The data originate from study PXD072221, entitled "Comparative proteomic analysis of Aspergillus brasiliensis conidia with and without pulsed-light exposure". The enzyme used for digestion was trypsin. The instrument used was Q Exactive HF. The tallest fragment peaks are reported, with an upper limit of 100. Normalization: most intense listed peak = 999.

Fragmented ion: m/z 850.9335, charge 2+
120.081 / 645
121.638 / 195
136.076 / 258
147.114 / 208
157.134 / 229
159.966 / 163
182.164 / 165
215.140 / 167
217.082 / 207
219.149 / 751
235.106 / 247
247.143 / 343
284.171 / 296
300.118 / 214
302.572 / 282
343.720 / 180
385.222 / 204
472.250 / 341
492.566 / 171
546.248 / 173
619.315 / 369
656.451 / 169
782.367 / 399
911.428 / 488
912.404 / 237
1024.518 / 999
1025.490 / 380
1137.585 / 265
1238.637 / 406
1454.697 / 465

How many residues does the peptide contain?
It contains 14 residues.

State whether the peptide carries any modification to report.
None.

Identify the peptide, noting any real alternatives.
VFSETILEYFSTHK [secure, 99%]

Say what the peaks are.
147.114 [y1+ +K]; 284.171 [y2+ +H]; 385.222 [y3+ +T]; 472.250 [y4+ +S]; 619.315 [y5+ +F]; 911.428 [y7+ +EY]; 1024.518 [y8+ +L]; 1137.585 [y9+ +I]; 1238.637 [y10+ +T]; 1454.697 [y12+ +SE]; 247.143 [b2+ +VF]; 546.248 [b5-H2O+]; 219.149 [a2+]; 215.140 [internal TI]; 217.082 [internal SE]; 235.106 [internal FS]; 120.081 [imm. F]; 136.076 [imm. Y]

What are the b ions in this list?
b2.

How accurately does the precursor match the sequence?
The calculated m/z is 850.9301, so the error is +3.9 ppm.

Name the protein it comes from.
Nephrocystin 3-like N-terminal domain-containing protein (ASPBRDRAFT_211648, A0A1L9U3L0), residues 1680 to 1693.

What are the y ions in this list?
y1, y2, y3, y4, y5, y7, y8, y9, y10 and y12.